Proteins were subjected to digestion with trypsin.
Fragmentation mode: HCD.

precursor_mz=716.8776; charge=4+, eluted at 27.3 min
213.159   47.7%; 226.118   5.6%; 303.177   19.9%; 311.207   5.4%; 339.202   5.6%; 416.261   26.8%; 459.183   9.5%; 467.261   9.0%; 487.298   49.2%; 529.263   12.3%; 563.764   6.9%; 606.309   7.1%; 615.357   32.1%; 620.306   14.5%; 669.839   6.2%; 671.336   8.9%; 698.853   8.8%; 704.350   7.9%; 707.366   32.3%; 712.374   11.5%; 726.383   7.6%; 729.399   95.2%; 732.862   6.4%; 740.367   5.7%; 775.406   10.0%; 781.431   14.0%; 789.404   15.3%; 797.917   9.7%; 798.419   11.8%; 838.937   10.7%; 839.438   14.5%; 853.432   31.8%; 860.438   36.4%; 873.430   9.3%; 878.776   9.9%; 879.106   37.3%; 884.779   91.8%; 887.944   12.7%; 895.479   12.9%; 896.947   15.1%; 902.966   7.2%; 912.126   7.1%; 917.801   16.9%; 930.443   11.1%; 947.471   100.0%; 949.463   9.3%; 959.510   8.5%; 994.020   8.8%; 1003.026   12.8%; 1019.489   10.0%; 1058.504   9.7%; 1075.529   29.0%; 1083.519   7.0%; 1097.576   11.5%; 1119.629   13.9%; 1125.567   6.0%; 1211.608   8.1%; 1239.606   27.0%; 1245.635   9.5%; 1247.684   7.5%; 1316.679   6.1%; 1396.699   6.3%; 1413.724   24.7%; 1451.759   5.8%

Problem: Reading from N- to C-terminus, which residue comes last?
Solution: Arginine [R].

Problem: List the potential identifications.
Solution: LVGSDQAPGRDKNIPAGLQSMNQALQR - high, 99%

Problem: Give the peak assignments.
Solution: 303.177 is y2 +QR; 416.261 is y3 +L; 487.298 is y4 +A; 615.357 is y5 +Q; 729.399 is y6 +N; 860.438 is y7 +M; 947.471 is y8 +S; 1075.529 is y9 +Q; 1245.635 is y11 +GL; 1316.679 is y12 +A; 1413.724 is y13 +P; 707.366 is y13^2+; 1097.576 is y20^2+; 798.419 is y22^3+ +QA; 884.779 is y25^3+ +GSD; 917.801 is y26^3+ +V; 213.159 is b2 +LV; 671.336 is b7; 669.839 is b13^2+; 1451.759 is b14 +I; 726.383 is b14^2+; 838.937 is b17^2+ +PAG; 895.479 is b18^2+ +L; 959.510 is b19^2+ +Q; 1003.026 is b20^2+ +S; 1125.567 is b22^2+ +MN; 930.443 is y8-NH3; 1058.504 is y9-NH3; 529.263 is y9-H2O^2+; 1396.699 is y13-NH3; 698.853 is y13-NH3^2+; 339.202 is b4-H2O; 994.020 is b20-H2O^2+; 712.374 is precursor-H2O^4+; 226.118 is int. APG; 467.261 is int. PAGLQ; 839.438 is b17^2+ iso1

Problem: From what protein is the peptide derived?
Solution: Rab-like protein 6 (RABL6, Q3YEC7), residues 8 to 34.

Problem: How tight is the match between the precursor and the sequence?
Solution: We calculate m/z 716.8753, so the error is +3.1 ppm.

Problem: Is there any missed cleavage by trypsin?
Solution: The missed-cleavage count is 2, with no cut after R10 and K12.

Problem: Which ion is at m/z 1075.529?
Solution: m/z 1075.529 corresponds to y9, i.e. the last 9 residues (QSMNQALQR), charge 1+.